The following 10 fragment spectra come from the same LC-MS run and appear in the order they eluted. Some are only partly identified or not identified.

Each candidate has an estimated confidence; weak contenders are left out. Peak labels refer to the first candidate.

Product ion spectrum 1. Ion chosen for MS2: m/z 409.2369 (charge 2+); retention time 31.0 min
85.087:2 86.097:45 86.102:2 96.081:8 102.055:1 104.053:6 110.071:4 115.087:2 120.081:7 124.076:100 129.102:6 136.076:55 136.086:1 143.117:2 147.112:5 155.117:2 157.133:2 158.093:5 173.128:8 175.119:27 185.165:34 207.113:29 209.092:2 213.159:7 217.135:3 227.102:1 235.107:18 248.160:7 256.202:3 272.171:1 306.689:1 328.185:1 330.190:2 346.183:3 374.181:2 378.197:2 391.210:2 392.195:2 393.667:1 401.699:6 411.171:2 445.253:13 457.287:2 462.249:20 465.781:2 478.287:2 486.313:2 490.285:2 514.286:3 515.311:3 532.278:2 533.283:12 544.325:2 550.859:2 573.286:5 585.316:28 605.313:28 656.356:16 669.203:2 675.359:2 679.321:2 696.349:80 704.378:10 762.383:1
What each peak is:
Imm-L/I	86.10
Imm-E	102.06
y_1-H2O	129.10
y_1	147.11
a_2	185.17
b_2	213.16
y_2	248.16
b_3	328.19
y_4	490.29
y_5	605.31
y_6	704.38
Ranking:
  LVDLETK (55%)
Measured neutral mass: 816.459 Da

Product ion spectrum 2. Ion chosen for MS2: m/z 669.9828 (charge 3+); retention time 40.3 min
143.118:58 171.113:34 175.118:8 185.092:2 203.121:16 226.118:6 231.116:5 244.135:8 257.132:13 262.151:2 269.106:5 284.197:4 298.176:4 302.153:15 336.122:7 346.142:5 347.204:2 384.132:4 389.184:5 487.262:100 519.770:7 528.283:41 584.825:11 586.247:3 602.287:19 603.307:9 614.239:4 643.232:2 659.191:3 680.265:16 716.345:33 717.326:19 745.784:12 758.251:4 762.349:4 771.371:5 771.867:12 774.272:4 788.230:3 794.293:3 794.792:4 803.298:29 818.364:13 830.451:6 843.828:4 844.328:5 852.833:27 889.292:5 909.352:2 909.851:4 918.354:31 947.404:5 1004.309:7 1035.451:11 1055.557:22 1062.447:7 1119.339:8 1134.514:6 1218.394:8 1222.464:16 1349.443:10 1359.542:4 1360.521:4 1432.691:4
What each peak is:
y_1	175.12
b_3	336.12
y_3	347.20
y_13^2+	716.35
y_6	762.35
y_14-H2O^2+	771.37
y_14-NH3^2+	771.87
y_9	1035.45
y_10	1134.51
Ranking:
  STM[Oxidation]LQPSIVGSEHYDTAR (60%)
Measured neutral mass: 2006.927 Da

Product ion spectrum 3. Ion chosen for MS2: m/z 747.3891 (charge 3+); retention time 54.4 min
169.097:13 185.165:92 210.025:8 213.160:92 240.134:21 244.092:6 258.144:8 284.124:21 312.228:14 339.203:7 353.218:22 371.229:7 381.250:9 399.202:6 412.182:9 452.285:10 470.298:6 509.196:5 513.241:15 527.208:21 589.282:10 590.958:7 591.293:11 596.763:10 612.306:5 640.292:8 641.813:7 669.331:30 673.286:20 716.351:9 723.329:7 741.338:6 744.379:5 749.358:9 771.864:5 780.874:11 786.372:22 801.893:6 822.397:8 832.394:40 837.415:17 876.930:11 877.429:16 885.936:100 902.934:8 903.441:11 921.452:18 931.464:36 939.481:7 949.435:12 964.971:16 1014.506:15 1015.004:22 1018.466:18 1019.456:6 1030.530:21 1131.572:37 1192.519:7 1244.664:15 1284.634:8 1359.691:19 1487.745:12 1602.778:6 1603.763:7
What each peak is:
a_2	185.17
b_2	213.16
internal-SVA-H2O	240.13
internal-SVA	258.14
internal-LSVA	371.23
b_4-H2O	381.25
b_5-H2O	452.29
b_5	470.30
y_13-H2O^2+	876.93
y_13-NH3^2+	877.43
y_13^2+	885.94
y_14^2+	921.45
y_16^2+	1014.51
y_16^2+ M+1	1015.00
Ranking:
  VLSVAVYNHYKRLNLLER, carrying an iron(III) ion in place of three protons (+52.911 Da) at an undetermined site (30%)
  VLVSAVYNHYKRLNLLER, carrying an iron(III) ion in place of three protons (+52.911 Da) at an undetermined site (5%)
Measured neutral mass: 2239.145 Da

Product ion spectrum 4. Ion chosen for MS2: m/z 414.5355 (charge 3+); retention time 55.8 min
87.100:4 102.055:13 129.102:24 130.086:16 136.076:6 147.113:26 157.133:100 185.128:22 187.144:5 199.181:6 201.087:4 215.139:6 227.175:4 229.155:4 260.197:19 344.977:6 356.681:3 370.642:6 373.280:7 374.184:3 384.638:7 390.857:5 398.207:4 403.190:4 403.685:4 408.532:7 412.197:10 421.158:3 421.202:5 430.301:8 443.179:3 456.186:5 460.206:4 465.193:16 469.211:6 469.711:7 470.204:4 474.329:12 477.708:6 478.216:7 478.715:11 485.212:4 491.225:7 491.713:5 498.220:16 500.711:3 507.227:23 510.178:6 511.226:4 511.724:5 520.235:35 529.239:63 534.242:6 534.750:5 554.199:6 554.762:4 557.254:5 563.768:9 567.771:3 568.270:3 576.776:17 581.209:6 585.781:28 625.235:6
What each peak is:
Imm-E	102.06
y_1-H2O	129.10
y_1-NH3	130.09
y_1	147.11
a_2	157.13
b_2	185.13
y_3^2+	187.14
internal-LL-CO	199.18
internal-EA	201.09
internal-LT	215.14
internal-LL	227.18
y_4-NH3^2+	229.16
y_2	260.20
y_6^2+	356.68
y_3	373.28
y_10^3+	390.86
precursor-H2O^3+	408.53
y_7-H2O^2+	412.20
y_7^2+	421.20
y_8-H2O^2+	469.71
y_8-NH3^2+	470.20
y_4	474.33
y_8^2+	478.72
y_9-H2O^2+	520.24
y_9^2+	529.24
y_10-H2O^2+	576.78
y_10^2+	585.78
Ranking:
  ALTDEAETLLK with a calcium ion in place of two protons (+37.947 Da); the site is not settled (90%)
Organism: Synechocystis sp.; Measured neutral mass: 1240.585 Da

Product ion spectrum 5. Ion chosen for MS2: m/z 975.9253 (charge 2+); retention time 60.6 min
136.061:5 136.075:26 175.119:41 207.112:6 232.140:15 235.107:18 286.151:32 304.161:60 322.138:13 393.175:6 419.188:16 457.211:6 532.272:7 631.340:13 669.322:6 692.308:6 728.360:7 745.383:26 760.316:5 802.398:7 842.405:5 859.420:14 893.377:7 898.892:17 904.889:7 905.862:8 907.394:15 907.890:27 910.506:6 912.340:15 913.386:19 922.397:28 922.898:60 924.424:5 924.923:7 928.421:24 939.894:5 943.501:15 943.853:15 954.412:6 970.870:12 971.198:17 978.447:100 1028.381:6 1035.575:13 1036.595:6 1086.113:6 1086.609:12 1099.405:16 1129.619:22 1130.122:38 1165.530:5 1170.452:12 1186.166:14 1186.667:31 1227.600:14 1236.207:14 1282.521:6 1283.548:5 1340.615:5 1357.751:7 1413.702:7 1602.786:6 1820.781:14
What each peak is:
Imm-Y	136.08
y_1	175.12
a_2	207.11
b_2	235.11
y_2-H2O	286.15
y_2	304.16
b_3	322.14
internal-ASYA	393.18
y_3	419.19
y_4	532.27
y_5	631.34
b_6	669.32
y_6-NH3	728.36
y_6	745.38
y_7-NH3	842.41
y_7	859.42
y_11	1282.52
Ranking:
  YASYALIAADNNVLDER plus an iron(III) ion in place of three protons (+52.911 Da), site not determined (90%)
Organism: Synechocystis sp.; Measured neutral mass: 1949.836 Da

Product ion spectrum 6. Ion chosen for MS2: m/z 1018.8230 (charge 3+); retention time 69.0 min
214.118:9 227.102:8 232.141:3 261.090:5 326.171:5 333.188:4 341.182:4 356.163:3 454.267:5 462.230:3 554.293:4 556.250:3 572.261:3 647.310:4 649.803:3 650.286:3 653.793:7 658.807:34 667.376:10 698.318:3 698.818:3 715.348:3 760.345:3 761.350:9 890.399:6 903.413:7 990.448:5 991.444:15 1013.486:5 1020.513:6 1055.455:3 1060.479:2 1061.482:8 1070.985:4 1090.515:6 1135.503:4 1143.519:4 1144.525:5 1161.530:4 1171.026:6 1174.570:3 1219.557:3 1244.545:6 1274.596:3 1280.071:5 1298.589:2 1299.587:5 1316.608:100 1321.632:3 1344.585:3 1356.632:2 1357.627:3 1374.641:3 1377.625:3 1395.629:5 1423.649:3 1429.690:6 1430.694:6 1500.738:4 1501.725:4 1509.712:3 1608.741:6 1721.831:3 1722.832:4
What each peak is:
b_2	214.12
internal-PE	227.10
y_2	232.14
internal-ME	261.09
internal-PEV	326.17
y_3	333.19
internal-PTAA	341.18
internal-PTAAI	454.27
y_4	462.23
b_6	554.29
y_6	647.31
y_12-H2O^2+	649.80
y_12^2+	658.81
b_7	667.38
y_13^2+	715.35
y_7	761.35
y_8	890.40
y_9	991.44
y_10	1090.52
b_12-NH3	1143.52
b_12-NH3 M+1	1144.53
y_11	1219.56
y_12-H2O	1298.59
y_12-NH3	1299.59
y_12	1316.61
y_13	1429.69
y_13 M+1	1430.69
y_14	1500.74
Ranking:
  NVPTAAISM[Oxidation]GAMETYAIPEVTENGQETGR selected as M+1 (50%)
  NVPTAAISMGAM[Oxidation]ETYAIPEVTENGQETGR selected as M+1 (35%)
Organism: Synechocystis sp.; Measured neutral mass: 3053.447 Da (M+1 peak)

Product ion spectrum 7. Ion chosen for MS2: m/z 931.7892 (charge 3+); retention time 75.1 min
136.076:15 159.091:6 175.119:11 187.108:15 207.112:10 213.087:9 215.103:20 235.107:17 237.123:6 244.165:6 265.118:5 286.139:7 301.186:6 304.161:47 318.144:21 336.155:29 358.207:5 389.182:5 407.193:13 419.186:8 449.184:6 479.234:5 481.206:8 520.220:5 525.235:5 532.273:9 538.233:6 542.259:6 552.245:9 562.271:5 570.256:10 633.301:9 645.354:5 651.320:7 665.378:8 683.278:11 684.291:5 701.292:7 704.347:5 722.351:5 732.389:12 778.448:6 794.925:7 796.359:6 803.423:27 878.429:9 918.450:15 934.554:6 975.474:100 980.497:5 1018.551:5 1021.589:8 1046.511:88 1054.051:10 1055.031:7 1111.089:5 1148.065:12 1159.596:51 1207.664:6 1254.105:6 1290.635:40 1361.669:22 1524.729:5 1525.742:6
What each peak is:
Imm-W	159.09
a_2	187.11
b_2	215.10
y_2	244.17
b_3	286.14
y_3	358.21
y_6	665.38
y_7	778.45
y_9	934.55
y_10	1021.59
y_21^2+	1148.07
y_11	1207.66
y_23^2+	1254.11
Ranking:
  DVAPDPDGSVWFNGQWSGVIGHLNPK selected as M+1 (90%)
Mods: none; Organism: Synechocystis sp.; Measured neutral mass: 2792.346 Da (M+1 peak)

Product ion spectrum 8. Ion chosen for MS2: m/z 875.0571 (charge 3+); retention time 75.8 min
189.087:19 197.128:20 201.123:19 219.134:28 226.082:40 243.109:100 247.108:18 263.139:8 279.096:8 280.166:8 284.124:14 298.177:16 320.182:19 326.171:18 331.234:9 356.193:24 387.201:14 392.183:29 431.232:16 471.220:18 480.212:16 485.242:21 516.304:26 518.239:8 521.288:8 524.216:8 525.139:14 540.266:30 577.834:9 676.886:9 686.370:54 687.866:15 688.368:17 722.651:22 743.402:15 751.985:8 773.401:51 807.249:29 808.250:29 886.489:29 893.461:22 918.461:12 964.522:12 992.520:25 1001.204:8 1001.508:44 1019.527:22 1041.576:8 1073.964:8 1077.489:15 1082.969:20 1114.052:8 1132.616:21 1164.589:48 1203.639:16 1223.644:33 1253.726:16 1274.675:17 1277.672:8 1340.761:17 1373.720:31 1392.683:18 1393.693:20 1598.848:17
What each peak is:
y_2-NH3	201.12
b_2-NH3	226.08
b_2	243.11
internal-LSP-H2O	280.17
internal-PGE	284.12
internal-LSP	298.18
internal-PLD	326.17
y_3	331.23
b_3	356.19
y_7^2+	387.20
internal-DIY	392.18
internal-PLDVD	540.27
y_6	686.37
y_7	773.40
b_7	807.25
b_7 M+1	808.25
y_8	886.49
y_9	1001.51
y_10	1164.59
y_11	1277.67
y_12	1392.68
y_12 M+1	1393.69
Ranking:
  NQIDPGEPLDVDIYDLSPEELAK plus an iron(III) ion in place of three protons (+52.911 Da), site not determined (90%)
Organism: Synechocystis sp.; Measured neutral mass: 2622.149 Da

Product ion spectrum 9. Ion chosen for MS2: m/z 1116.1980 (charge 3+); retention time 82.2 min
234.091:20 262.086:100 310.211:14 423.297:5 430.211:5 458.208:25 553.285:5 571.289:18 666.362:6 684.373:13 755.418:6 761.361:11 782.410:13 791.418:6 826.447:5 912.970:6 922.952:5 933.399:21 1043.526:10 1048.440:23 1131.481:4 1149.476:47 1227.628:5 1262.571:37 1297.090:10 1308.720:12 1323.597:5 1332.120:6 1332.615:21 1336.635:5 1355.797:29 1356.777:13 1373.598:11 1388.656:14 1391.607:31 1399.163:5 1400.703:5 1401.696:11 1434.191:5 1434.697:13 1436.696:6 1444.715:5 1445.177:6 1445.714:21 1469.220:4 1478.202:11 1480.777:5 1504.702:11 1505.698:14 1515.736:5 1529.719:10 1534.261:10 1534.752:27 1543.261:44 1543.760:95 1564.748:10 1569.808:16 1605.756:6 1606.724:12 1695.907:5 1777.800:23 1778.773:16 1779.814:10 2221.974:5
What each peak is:
a_2	234.09
b_2	262.09
internal-PVL	310.21
internal-PVLL	423.30
a_4	430.21
b_4	458.21
b_5-H2O	553.29
b_5	571.29
b_6-H2O	666.36
b_6	684.37
b_7	755.42
y_7	761.36
b_8	826.45
y_9	933.40
y_10	1048.44
y_11-H2O	1131.48
y_11	1149.48
b_11	1227.63
y_12	1262.57
y_26-NH3^2+	1323.60
y_26^2+	1332.12
y_13-H2O	1373.60
y_27^2+	1388.66
y_13	1391.61
b_27-H2O^2+	1434.70
y_28-NH3^2+	1436.70
y_28^2+	1445.18
y_14	1504.70
y_14 M+1	1505.70
y_30-H2O^2+	1534.26
y_30-NH3^2+	1534.75
y_30^2+	1543.26
y_30^2+ M+1	1543.76
b_30^2+	1564.75
b_15	1569.81
y_15	1605.76
y_17	1777.80
Ranking:
  TC[Carbamidomethyl]PVLLAAYHTGTAIGDTLELTDGDHYGNASI (99%)
Mods: carbamidomethylation on C2; Organism: Synechocystis sp.; Measured neutral mass: 3345.572 Da

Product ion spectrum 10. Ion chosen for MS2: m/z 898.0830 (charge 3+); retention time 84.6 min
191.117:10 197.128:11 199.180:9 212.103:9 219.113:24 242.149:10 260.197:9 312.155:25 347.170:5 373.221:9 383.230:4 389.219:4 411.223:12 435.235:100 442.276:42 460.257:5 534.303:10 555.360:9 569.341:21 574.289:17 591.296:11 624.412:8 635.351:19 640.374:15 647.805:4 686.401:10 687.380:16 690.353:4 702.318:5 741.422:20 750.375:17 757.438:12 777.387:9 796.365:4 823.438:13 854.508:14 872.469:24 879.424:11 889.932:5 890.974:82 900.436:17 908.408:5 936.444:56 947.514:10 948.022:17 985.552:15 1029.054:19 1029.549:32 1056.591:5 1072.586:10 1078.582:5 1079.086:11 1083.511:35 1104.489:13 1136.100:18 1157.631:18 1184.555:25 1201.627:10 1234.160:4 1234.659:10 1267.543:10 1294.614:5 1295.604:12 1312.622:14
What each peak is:
a_2	191.12
b_2	219.11
internal-IGA	242.15
b_4	389.22
y_3	435.24
b_5	460.26
y_4	534.30
b_6	591.30
y_5	635.35
y_11-H2O^2+	647.81
b_7	690.35
y_6	750.38
y_7	879.42
y_8	936.44
y_9	1083.51
b_11	1104.49
y_10	1184.56
b_12	1267.54
y_11-H2O	1294.61
y_11-NH3	1295.60
y_11	1312.62
Ranking:
  AFIGAMVN[Ammonia-loss]GMEYLQTFGEDTVPYR (70%)
Measured neutral mass: 2691.227 Da

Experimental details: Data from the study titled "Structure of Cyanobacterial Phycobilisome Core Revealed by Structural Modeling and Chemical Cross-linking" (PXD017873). Species sampled: Synechocystis sp. PCC 6803 substr. GT-S. Sample conditions: treatment: BS3 chemical cross-linking. Cleaved with trypsin. Spectra from Q Exactive HF.